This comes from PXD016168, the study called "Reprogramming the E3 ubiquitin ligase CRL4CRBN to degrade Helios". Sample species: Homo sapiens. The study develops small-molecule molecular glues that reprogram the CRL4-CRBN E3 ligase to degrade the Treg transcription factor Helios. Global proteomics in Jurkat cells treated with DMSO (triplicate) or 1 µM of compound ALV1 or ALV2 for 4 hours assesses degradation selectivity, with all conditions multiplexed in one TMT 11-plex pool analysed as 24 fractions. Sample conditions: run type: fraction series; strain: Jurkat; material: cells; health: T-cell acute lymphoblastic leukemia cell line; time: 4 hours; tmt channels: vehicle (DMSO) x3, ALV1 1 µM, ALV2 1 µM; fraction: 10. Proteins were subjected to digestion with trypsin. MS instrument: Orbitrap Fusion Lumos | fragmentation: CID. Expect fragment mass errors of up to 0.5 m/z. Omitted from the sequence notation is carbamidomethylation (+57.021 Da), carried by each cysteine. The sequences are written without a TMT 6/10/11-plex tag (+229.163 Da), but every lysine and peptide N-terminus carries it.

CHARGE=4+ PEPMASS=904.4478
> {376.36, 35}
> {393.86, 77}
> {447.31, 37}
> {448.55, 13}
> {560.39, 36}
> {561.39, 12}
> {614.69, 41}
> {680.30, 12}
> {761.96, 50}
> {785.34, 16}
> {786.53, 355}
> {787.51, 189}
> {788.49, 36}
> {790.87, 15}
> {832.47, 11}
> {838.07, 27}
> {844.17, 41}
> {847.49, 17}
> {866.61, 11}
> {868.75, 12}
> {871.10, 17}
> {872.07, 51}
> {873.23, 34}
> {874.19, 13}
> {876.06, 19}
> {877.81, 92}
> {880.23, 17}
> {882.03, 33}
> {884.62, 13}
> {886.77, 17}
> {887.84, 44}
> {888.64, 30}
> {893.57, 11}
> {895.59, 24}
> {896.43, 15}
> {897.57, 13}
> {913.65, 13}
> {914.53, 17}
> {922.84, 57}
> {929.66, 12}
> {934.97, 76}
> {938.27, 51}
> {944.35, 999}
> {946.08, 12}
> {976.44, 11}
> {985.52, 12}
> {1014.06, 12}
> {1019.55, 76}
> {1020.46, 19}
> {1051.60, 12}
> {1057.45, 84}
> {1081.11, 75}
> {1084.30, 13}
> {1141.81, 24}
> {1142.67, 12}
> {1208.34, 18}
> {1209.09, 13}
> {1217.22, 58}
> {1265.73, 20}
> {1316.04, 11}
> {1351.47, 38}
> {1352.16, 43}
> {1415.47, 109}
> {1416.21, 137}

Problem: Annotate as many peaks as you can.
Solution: 786.53 is y5 | 787.51 is y5 13C | 1415.47 is b21++ | 877.81 is b19+++ | 393.86 is y5++ | 1019.55 is b14++ | 1351.47 is b20++ | 447.31 is y2 | 560.39 is y3 | 376.36 is y1 | 1141.81 is b16++ | 561.39 is y3 13C

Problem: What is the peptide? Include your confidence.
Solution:
1. AQTPENKPGHM(ox)EQDEDSCTAQPELAK - 98%

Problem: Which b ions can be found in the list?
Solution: b14, b16, b19, b20 and b21.

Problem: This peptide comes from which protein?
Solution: Protein phosphatase Slingshot homolog 2 (SSH2, Q76I76), residues 793 to 818.